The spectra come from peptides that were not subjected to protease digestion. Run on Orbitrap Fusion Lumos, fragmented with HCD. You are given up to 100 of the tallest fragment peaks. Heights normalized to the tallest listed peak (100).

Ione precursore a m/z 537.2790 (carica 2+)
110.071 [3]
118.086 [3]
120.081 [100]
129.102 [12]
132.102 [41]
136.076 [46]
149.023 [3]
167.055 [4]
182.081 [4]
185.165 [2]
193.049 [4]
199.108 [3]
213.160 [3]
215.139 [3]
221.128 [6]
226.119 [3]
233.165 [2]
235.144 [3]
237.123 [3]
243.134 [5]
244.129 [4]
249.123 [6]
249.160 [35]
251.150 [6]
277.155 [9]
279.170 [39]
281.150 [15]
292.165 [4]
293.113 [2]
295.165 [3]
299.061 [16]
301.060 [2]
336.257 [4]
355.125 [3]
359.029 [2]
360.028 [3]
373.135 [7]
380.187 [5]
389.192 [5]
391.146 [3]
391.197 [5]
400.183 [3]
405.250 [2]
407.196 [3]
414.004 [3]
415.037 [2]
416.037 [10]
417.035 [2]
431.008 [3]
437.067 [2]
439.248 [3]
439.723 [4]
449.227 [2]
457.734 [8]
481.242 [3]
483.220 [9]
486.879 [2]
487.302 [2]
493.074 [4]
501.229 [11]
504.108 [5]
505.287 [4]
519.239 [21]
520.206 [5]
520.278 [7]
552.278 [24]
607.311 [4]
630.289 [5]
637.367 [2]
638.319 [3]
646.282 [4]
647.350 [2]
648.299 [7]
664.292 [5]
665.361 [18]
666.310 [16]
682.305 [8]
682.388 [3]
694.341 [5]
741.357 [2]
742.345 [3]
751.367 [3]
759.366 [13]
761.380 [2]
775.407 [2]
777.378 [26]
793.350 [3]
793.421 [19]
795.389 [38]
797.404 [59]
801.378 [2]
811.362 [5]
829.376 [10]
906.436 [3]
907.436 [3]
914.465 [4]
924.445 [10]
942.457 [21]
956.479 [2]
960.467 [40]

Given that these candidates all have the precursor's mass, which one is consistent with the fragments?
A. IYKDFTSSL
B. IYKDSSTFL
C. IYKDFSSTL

Which one? B, IYKDSSTFL. Tally of matched b and y ions: 7 for A, 11 for B and 7 for C.

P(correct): 99%
Matched peaks: 120.081 immonium F | 797.404 y7 | 136.076 immonium Y | 132.102 y1 | 960.467 y8 | 279.170 y2 | 795.389 b7 | 249.160 a2 | 777.378 b7-H2O | 942.457 b8 | 924.445 b8-H2O | 277.155 b2 | 520.278 b4 | 249.123 int TF | 221.128 int TF-CO | 389.192 b7-H2O++ | 694.341 b6 | 914.465 a8 | 607.311 b5 | 292.165 int YK | 244.129 int KD | 391.146 int DSST | 405.250 b3